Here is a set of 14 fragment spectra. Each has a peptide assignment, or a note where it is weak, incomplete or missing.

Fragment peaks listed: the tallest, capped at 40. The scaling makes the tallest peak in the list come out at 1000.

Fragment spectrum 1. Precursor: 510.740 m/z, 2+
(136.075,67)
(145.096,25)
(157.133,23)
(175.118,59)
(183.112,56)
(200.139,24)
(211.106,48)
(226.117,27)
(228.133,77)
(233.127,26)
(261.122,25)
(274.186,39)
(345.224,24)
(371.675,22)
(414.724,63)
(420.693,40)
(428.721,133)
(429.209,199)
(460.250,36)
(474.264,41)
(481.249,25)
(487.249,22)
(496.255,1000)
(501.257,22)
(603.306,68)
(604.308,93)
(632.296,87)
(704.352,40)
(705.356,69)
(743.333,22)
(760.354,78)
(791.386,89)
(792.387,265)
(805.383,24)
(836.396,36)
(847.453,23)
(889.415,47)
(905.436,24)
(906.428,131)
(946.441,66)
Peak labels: imm(Y) 136.075, y(1) 175.118, a(2) 233.127, b(2) 261.122, y(2) 274.186, y(7)-H2O^2+ 371.675, y(8)-NH3^2+ 420.693, y(8)^2+ 429.209, y(4) 460.250, y(6) 632.296, y(7)-NH3 743.333, y(7) 760.354
Peptide: YPQGN(deam)GEVR 0.95
Mods: deamidation on N5 | Explained intensity: 21%

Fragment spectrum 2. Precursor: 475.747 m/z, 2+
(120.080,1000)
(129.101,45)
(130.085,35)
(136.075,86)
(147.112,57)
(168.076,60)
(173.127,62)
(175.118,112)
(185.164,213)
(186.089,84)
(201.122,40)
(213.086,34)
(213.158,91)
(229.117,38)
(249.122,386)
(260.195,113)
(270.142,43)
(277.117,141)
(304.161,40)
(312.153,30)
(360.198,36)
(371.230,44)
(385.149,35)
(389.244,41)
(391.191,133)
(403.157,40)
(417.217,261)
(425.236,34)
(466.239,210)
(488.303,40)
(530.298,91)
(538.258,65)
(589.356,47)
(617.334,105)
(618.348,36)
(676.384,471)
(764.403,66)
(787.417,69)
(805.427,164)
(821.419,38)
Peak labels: imm(F) 120.080, b(2)-H2O 168.076, SL-CO internal 173.127, y(1) 175.118, b(2) 186.089, SL internal 201.122, y(4) 360.198, b(4)-NH3 403.157, y(5) 417.217, p-H2O^2+ 466.239, y(6) 530.298, y(7) 617.334, y(8) 764.403, y(9) 821.419
Peptide: QGFSLGAGGR isolated at M+1 0.99
Mods: none | Explained intensity: 47%

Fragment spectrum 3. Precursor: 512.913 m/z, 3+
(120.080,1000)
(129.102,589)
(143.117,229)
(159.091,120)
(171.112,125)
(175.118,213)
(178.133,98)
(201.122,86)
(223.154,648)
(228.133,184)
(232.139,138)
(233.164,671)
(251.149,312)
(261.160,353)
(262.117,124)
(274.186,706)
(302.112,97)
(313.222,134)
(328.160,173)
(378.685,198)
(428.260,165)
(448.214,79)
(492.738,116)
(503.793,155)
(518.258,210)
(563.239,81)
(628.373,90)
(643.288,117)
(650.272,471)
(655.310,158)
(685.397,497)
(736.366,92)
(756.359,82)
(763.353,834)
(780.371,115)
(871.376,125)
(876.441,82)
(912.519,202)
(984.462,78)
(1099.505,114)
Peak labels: imm(W) 159.091, y(1) 175.118, a(2) 223.154, b(2) 251.149, y(2) 274.186, y(5)^2+ 328.160, y(6)^2+ 378.685, y(8)^2+ 492.738, y(4) 518.258, y(10)^2+ 643.288, y(5) 655.310, y(6) 756.359, b(6) 780.371, y(7) 871.376, y(8) 984.462, y(9) 1099.505
Peptide: HIWDLDTHEDVR isolated at M+1 0.99
Mods: none | Explained intensity: 35%

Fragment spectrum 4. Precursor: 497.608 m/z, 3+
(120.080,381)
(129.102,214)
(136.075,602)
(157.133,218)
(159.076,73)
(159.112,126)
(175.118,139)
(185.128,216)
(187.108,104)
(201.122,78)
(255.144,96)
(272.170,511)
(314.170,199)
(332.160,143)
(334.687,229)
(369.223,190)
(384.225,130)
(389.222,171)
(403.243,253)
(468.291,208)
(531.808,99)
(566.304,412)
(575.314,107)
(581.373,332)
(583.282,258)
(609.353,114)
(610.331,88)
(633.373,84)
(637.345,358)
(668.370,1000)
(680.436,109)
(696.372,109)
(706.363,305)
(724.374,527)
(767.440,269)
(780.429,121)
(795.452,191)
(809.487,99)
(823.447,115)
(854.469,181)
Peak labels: b(2)-NH3^2+ 120.080, imm(Y) 136.075, AS internal 159.076, SV-CO internal 159.112, y(1) 175.118, SV internal 187.108, y(2)-NH3 255.144, y(2) 272.170, y(6)^2+ 334.687, y(7)^2+ 384.225, b(3) 403.243, b(4) 566.304, a(5) 609.353, b(11)^2+ 610.331, b(5) 637.345, y(6) 668.370, b(6)-H2O 706.363, b(6) 724.374, y(7) 767.440, a(7) 795.452, b(7) 823.447, y(8) 854.469
Peptide: RVFYASVLT(-h2o)AEPR 0.55; or RVFYASVLTAE(-h2o)PR 0.30
Positional isomers that this scan does not fully resolve.

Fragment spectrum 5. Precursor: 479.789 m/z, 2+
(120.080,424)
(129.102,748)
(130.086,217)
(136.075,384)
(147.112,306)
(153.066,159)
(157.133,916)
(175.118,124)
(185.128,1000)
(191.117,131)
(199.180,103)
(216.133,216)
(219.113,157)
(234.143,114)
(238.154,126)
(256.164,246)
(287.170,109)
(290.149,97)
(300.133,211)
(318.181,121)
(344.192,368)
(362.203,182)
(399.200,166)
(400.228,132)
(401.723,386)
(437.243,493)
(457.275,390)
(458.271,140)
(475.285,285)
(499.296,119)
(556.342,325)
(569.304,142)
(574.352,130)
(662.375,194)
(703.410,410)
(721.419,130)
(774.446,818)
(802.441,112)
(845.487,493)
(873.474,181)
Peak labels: no assignments
Peptide: no reliable match

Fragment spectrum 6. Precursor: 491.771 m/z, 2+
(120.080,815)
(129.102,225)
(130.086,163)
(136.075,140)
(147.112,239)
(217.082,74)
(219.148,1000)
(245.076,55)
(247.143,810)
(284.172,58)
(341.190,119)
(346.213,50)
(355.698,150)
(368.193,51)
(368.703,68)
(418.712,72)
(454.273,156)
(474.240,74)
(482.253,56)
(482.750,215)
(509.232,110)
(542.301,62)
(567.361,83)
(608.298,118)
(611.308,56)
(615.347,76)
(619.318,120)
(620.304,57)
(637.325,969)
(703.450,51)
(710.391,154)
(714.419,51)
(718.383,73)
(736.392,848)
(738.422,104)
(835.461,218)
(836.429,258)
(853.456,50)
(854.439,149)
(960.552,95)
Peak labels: imm(F) 120.080, y(1)-H2O 129.102, y(1)-NH3 130.086, y(1) 147.112, a(2) 219.148, b(2) 247.143, b(3) 346.213, y(6)^2+ 368.703, b(7)^2+ 418.712, y(5)-H2O 619.318, y(5)-NH3 620.304, y(5) 637.325, y(6)-H2O 718.383, y(6) 736.392, y(7) 835.461, b(7) 836.429
Peptide: FVVPENKK and a sodium ion in place of a proton (+21.982 Da), position not fixed by the fragments 0.90

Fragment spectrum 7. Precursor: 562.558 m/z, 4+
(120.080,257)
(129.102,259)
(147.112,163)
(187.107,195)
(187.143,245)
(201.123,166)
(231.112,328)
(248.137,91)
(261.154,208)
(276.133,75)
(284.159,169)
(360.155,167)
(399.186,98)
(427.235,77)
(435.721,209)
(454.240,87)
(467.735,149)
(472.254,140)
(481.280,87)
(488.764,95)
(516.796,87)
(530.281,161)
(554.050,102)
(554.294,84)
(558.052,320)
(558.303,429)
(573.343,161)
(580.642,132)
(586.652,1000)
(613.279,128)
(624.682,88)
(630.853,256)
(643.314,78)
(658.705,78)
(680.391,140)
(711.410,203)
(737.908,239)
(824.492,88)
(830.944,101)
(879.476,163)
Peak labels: imm(F) 120.080, y(1)-H2O 129.102, y(1) 147.112, TV internal 201.123, a(2) 248.137, y(2) 261.154, b(2) 276.133, PK(cm) internal 284.159, b(3)-NH3 360.155, PK(cm)D internal 399.186, b(7)-H2O^2+ 435.721, b(4)-H2O 472.254, y(8)^2+ 481.280, y(9)^2+ 516.796, y(14)^3+ 554.294, p-H2O^4+ 558.052, p-NH3^4+ 558.303, y(10)^2+ 573.343, y(15)^3+ 586.652, PK(cm)DVD internal 613.279, y(11)^2+ 630.853, y(12)^2+ 680.391, y(6) 711.410, y(13)^2+ 737.908, y(7) 824.492, y(14)^2+ 830.944, y(15)^2+ 879.476
Peptide: QFTLPK(cm)DVDLAHIHTVINK 0.75

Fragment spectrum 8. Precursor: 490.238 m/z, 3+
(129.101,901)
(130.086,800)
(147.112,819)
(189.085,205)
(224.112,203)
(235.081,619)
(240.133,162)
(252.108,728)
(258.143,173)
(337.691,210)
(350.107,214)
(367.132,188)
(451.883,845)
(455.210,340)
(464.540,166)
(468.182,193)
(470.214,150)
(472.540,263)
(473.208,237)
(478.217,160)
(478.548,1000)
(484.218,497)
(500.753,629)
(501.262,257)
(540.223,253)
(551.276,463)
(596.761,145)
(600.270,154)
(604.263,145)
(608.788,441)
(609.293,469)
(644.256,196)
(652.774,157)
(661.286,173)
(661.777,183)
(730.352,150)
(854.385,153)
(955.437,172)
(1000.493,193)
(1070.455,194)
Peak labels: y(1)-H2O 129.101, y(1)-NH3 130.086, y(1) 147.112, a(2) 224.112, b(2)-NH3 235.081, b(2) 252.108, y(2)-H2O 258.143, y(5)^2+ 337.691, b(3)-NH3 350.107, b(3) 367.132, y(11)^3+ 451.883, b(4) 468.182, p-NH3^3+ 484.218, y(8)^2+ 500.753, b(9)^2+ 540.223, y(9)^2+ 551.276, b(10)^2+ 596.761, y(10)-NH3^2+ 600.270, y(10)^2+ 608.788, y(10)^2+ isotope 609.293, b(11)-NH3^2+ 652.774, b(11)^2+ 661.286, y(8) 1000.493
Peptide: NHDTPNDRELEK isolated at M+1 0.90
Mods: none | Explained intensity: 70%

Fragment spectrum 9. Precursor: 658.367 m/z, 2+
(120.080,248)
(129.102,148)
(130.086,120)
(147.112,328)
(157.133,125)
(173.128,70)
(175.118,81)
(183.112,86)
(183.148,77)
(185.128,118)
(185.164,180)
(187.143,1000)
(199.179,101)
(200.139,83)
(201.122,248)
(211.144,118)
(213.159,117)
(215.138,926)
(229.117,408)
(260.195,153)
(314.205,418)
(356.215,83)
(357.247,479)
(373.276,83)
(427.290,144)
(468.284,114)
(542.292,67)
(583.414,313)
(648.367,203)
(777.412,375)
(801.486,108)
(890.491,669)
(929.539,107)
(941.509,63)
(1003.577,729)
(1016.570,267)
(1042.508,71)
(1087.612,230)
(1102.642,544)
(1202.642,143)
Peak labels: y(1)-H2O 129.102, y(1)-NH3 130.086, y(1) 147.112, a(2) 201.122, b(2) 229.117, y(2) 260.195, y(3) 373.276, W(diox)PLL internal 542.292, y(5) 583.414, y(6) 801.486, y(7) 929.539, y(8) 1016.570, y(9) 1087.612, y(10) 1202.642
Peptide: LDASQW(diox)PLLLK 0.90
Mods: dioxidation on W6 | Explained intensity: 27%

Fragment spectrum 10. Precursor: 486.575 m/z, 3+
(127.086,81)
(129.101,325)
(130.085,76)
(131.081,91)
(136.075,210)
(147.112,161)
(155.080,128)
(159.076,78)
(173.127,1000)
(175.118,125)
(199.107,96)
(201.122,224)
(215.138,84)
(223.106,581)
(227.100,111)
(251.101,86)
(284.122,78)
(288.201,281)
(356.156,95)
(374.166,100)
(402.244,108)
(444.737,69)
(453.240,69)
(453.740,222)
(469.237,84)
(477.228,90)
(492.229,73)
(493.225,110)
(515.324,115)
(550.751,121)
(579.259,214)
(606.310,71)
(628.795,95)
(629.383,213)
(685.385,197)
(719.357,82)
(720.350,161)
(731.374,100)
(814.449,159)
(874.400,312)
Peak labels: y(1)-H2O 129.101, y(1)-NH3 130.085, imm(Y) 136.075, y(1) 147.112, a(2) 173.127, b(2) 201.122, GPE internal 284.122, y(9)^2+ 550.751, y(10)^2+ 579.259, y(11)^2+ 628.795, y(7) 874.400
Peptide: TVVGPEPNHDYTK isolated at M+1 0.90
Mods: none | Explained intensity: 42%

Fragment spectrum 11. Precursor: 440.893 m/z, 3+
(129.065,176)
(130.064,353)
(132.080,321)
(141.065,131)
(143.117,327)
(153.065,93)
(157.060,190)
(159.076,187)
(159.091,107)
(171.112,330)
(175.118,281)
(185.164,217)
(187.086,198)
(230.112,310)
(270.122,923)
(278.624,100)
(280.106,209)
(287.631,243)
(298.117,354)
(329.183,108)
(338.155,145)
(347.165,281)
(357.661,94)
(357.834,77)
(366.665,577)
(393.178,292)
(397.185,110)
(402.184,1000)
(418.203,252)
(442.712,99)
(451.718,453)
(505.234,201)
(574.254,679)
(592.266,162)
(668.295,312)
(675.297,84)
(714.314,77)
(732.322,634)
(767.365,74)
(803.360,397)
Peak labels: y(1) 175.118, y(8)^2+ 505.234, b(6) 675.297, b(7) 803.360
Peptide: TLPVPEQVPFR, carrying a calcium ion in place of two protons (+37.947 Da) at an undetermined site 0.35

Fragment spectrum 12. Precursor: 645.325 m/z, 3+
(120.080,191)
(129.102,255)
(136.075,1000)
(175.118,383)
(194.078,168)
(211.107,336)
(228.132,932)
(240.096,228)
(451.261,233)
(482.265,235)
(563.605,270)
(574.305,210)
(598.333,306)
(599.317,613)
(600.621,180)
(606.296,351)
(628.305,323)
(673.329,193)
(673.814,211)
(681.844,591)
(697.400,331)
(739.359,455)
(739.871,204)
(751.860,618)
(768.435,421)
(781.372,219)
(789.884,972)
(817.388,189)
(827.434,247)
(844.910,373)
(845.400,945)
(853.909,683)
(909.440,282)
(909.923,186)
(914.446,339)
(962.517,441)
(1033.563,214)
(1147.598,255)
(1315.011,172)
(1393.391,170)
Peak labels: imm(F) 120.080, imm(Y) 136.075, y(1) 175.118, b(2)-NH3 211.107, b(2) 228.132, y(3) 451.261, y(9)^2+ 574.305, y(4) 598.333, y(11)-NH3^2+ 673.329, y(11)^2+ 681.844, y(5) 697.400, y(12)^2+ 739.359, y(6) 768.435, y(13)-NH3^2+ 781.372, y(13)^2+ 789.884, y(14)-H2O^2+ 844.910, y(14)-NH3^2+ 845.400, y(14)^2+ 853.909, y(15)-NH3^2+ 909.440, y(7) 962.517, y(8) 1033.563, y(9) 1147.598
Peptide: VQQTDSQNAH(cam)AVFYLR 0.90
Mods: carbamidomethylation on H10 | Explained intensity: 67%

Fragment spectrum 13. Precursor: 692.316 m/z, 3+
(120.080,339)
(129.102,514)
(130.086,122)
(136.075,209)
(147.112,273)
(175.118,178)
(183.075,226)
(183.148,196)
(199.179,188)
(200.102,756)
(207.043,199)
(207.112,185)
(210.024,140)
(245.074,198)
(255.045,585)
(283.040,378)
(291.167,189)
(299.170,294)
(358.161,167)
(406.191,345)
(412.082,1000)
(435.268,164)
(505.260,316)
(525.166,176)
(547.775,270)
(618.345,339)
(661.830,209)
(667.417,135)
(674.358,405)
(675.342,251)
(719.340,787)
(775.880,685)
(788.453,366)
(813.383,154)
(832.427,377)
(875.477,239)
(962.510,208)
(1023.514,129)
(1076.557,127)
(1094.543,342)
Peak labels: imm(F) 120.080, y(1)-H2O 129.102, y(1)-NH3 130.086, y(1) 147.112, DE internal 245.074, a(2) 255.045, b(2) 283.040, IDE internal 358.161, b(3) 412.082, b(4) 525.166, y(9)^2+ 547.775, y(11)^2+ 661.830, y(12)^2+ 719.340, y(13)^2+ 775.880, y(14)^2+ 832.427, y(8) 1023.514, y(9) 1094.543
Peptide: C(triox)MELIDEVAEDKDNFKK 0.90
Mods: trioxidation on C1 | Explained intensity: 53%

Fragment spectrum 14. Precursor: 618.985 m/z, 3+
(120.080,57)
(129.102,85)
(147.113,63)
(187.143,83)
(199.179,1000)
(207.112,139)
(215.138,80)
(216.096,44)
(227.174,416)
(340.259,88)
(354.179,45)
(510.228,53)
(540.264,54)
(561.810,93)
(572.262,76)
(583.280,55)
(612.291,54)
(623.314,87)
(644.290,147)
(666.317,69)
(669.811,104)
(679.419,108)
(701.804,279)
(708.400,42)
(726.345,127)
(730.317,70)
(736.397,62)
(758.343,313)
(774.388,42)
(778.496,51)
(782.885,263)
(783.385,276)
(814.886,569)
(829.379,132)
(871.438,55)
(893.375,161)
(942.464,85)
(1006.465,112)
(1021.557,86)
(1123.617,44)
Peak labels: a(2) 199.179, b(2) 227.174, b(3) 340.259, y(8)^2+ 572.262, y(10)^2+ 644.290, y(11)^2+ 701.804, y(5) 730.317, y(12)^2+ 758.343, y(13)^2+ 814.886, y(14)^2+ 871.438, y(6) 893.375, y(7) 1006.465
Peptide: LILLDGSHLYM(diox)QTYR 0.80

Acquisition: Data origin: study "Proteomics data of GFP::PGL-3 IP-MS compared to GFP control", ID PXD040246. The sample analysed here came from Caenorhabditis elegans. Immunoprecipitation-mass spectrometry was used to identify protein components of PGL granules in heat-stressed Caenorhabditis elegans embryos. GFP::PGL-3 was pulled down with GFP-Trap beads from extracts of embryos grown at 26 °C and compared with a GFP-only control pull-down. Conditions of this sample: material: embryos; treatment: heat stress (26 °C); extract: GFP-Trap immunoprecipitation. The protein sample was treated with trypsin for digestion. Instrument: Orbitrap Exploris 480; fragmentation: HCD.